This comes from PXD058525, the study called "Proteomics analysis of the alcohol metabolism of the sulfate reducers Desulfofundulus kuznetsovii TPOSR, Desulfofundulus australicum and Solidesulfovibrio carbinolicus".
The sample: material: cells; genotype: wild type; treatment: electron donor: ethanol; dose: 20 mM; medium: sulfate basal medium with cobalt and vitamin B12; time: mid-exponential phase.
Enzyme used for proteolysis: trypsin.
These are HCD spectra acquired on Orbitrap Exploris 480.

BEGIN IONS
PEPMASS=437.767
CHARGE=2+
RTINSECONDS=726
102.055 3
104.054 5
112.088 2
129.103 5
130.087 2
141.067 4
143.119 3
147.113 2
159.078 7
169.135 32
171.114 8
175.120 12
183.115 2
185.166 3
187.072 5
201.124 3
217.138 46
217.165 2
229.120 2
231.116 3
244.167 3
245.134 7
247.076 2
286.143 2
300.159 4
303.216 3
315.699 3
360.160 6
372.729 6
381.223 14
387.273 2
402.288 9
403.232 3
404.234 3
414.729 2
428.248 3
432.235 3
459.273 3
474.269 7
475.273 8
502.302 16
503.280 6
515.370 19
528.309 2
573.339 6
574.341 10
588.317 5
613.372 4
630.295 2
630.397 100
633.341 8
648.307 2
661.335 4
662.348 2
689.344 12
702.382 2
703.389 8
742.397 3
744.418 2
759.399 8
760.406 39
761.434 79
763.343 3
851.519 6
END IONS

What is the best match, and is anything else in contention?
1) IMDIVRK	99%

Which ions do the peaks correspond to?
y1 = 147.113, y2 = 303.216, y3 = 402.288, y4 = 515.370, y5 = 630.397, y5^2 = 315.699, y6 = 761.434, y6^2 = 381.223, b2 = 245.134, b3 = 360.160, y1-18 = 129.103, y1-17 = 130.087, y5-17 = 613.372, y6-17 = 744.418, a2 = 217.138, int DI-28 = 201.124, int DI = 229.120, int MD = 247.076, immonium M = 104.054, immonium R-17 = 112.088
Further peaks fit a co-eluting peptide: IGEVAVER/2 at m/z 436.75, with b2 = 171.114, y1 = 175.120, b3 = 300.159, y3 = 403.232, y4 = 474.269, y5 = 573.339, y6 = 702.382, y7 = 759.399